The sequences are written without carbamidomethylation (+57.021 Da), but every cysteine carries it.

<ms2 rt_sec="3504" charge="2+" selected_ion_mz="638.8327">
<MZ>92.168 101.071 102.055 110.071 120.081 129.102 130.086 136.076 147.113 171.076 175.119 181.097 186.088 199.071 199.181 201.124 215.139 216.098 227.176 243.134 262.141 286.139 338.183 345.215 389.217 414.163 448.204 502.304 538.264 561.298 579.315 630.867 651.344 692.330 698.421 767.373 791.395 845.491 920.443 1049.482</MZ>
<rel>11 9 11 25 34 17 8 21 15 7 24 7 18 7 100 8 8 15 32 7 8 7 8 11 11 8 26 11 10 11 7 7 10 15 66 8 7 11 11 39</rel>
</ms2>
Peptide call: ESTNFPVIVDR (prob. 95%)
Molecular formula: C56H89N15O19
Mass error: +3.9 ppm
Bonds covered: 5 of 10
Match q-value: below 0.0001
Source protein: UMP-CMP kinase 2, mitochondrial (Cmpk2, Q3U5Q7)
Position in protein: 321-331
Organism: Mus musculus
Order not shown by the fragments: E1-N4, P6-V7, V9-D10
Peak annotations: 102.055 = a1; 120.081 = Imm-F; 175.119 = y1; 199.071 = b2-18; 389.217 = y3; 414.163 = b4-18; 502.304 = y4; 698.421 = y6; 845.491 = y7
Apparently also in the isolation window: LIEEVMIGEDK, charge 2, m/z 638.33; its peaks: 147.113 = y1; 227.176 = b2; 262.141 = y2; 448.204 = y4; 692.330 = y6; 791.395 = y7; 920.443 = y8; 1049.482 = y9

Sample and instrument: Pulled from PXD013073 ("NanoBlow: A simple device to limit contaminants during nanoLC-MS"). The sample was taken from Mus musculus. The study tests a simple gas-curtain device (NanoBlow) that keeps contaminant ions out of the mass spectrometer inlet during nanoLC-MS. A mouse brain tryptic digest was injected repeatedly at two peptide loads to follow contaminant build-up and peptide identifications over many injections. The sample: material: brain tryptic digest; dose: 100 ng peptide injected. Protease used: trypsin. Spectra from Q Exactive, fragmentation method HCD.